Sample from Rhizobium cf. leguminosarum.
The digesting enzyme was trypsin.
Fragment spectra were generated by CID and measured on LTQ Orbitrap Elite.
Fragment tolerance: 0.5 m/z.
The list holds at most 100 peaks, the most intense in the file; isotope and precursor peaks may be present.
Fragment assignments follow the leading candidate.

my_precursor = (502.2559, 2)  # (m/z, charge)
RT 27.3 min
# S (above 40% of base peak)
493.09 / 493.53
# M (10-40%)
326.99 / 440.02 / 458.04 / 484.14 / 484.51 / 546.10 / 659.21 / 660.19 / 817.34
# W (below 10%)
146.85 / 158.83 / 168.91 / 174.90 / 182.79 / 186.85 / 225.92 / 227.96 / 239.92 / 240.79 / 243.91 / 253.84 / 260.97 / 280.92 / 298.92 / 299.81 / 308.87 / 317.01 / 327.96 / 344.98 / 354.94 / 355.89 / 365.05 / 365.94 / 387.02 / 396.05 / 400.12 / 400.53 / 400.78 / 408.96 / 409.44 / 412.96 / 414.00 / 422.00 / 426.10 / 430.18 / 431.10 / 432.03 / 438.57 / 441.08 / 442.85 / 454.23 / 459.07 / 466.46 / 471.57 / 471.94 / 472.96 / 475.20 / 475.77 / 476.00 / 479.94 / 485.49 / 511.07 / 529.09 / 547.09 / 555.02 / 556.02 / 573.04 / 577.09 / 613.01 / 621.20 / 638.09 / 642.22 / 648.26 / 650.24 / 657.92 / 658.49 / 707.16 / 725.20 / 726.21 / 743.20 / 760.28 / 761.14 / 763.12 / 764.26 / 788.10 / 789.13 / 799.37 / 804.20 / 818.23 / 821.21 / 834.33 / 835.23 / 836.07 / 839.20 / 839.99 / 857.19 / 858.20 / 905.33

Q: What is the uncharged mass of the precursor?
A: 1002.497 Da = 2 × (m/z − 1.00728).

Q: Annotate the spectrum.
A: {"158.83": "a2+", "168.91": "b2-H2O+", "186.85": "b2+", "225.92": "b3-H2O+", "243.91": "b3+", "260.97": "y2+", "326.99": "b4-H2O+", "344.98": "b4+", "414.00": "y4-NH3+", "431.10": "y4+", "432.03": "y4+ 13C", "440.02": "b5-H2O+", "441.08": "b5-H2O+ 13C", "458.04": "b5+", "459.07": "b5+ 13C", "493.09": "prec-H2O++", "546.10": "y5+", "547.09": "y5+ 13C", "555.02": "b6-H2O+", "556.02": "b6-H2O+ 13C", "573.04": "b6+", "659.21": "y6+", "660.19": "y6+ 13C", "725.20": "b8-H2O+", "726.21": "b8-H2O+ 13C", "760.28": "y7+", "761.14": "y7+ 13C", "817.34": "y8+", "818.23": "y8+ 13C", "857.19": "b9+"}

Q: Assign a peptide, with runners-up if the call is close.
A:
1. ADGTLDGLNK | confident, 99%

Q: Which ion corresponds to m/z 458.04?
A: The identity of the m/z 458.04 peak is b5+: the first 5 residues (ADGTL), charge 1+.